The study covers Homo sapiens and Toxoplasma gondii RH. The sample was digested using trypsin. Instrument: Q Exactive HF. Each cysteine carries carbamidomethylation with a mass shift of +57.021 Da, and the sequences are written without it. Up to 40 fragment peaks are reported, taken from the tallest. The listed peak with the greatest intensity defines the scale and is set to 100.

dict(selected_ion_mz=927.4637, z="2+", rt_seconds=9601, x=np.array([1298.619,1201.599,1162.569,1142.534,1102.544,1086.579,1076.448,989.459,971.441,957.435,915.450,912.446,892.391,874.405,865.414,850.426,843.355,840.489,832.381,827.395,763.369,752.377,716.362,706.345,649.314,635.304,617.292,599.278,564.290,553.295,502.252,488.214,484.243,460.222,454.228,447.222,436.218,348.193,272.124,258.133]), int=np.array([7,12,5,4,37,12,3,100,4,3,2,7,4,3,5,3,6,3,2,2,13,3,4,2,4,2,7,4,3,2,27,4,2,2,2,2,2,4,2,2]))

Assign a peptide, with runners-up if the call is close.
STTYSLVIPEGGFPEEK
Probability correct: 0.99

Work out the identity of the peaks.
272.124 is b3-H2O, 484.243 is y4-H2O, 488.214 is int. PEGGF, 502.252 is y4, 635.304 is b6-H2O, 649.314 is y5, 706.345 is y6, 752.377 is b7, 763.369 is y7, 874.405 is y8-H2O, 892.391 is y8, 971.441 is y9-H2O, 989.459 is y9, 1102.544 is y10, 1201.599 is y11

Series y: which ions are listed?
y4, y5, y6, y7, y8, y9, y10 and y11.